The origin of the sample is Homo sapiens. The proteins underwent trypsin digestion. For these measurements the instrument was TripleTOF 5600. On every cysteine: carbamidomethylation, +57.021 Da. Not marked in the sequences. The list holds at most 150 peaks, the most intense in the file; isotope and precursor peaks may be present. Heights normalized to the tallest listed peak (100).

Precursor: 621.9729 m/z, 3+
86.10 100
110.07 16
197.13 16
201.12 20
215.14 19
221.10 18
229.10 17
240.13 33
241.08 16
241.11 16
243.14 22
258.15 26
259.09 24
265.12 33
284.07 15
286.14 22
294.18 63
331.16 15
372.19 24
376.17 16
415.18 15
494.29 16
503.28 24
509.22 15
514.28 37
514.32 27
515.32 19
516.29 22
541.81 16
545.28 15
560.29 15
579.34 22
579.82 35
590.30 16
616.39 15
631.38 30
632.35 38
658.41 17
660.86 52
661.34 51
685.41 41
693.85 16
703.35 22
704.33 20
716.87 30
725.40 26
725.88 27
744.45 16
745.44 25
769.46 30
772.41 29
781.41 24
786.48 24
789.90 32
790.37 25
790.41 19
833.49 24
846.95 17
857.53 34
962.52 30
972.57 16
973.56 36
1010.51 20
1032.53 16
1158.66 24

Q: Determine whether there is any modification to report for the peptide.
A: None to report.

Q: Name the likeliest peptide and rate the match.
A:
* GDLEEYGQDLLHTVFK (high, 99%)

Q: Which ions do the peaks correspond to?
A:
| m/z | ion |
|---|---|
| 86.10 | imm(L/I) |
| 110.07 | imm(H) |
| 197.13 | y3++ |
| 258.15 | a3 |
| 286.14 | b3 |
| 294.18 | y2 |
| 415.18 | b4 |
| 494.29 | y4 |
| 541.81 | y9-H2O++ |
| 660.86 | y11++ |
| 716.87 | y12-NH3++ |
| 744.45 | y6 |
| 789.90 | y13++ |
| 857.53 | y7 |
| 972.57 | y8 |

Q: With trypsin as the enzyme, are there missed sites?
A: No site was missed.

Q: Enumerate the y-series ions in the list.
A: y2, y3, y4, y6, y7, y8, y11 and y13.